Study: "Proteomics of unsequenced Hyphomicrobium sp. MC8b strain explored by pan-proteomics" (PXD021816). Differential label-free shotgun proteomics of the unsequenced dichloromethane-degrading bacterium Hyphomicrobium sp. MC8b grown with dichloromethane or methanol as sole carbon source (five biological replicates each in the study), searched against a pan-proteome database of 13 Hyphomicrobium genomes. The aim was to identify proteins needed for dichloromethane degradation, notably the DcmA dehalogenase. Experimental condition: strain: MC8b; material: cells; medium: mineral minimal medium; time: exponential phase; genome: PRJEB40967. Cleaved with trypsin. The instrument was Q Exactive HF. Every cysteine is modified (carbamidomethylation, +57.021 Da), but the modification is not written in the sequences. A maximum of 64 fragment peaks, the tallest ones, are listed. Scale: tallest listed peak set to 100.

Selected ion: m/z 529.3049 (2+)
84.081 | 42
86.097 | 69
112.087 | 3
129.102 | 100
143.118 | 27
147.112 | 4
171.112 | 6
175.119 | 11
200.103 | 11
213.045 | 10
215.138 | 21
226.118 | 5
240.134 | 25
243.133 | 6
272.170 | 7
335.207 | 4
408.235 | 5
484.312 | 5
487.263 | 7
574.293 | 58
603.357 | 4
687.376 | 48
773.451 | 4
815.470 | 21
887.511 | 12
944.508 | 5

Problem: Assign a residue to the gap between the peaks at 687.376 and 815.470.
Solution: Taking the difference yields 128.094, in agreement with lysine (K), residue mass 128.095.

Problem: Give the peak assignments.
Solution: 84.081 -> imm. K-NH3, 86.097 -> imm. L/I, 112.087 -> imm. R-NH3, 215.138 -> a2, 243.133 -> b2, 272.170 -> y2, 408.235 -> y7^2, 484.312 -> b4, 487.263 -> y4, 574.293 -> y5, 687.376 -> y6, 815.470 -> y7, 944.508 -> y8

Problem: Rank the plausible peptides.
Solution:
* IEKLSQSRP: firm, 99%

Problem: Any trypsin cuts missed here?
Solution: Missed sites: 1, after K3.

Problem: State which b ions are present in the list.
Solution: b2 and b4.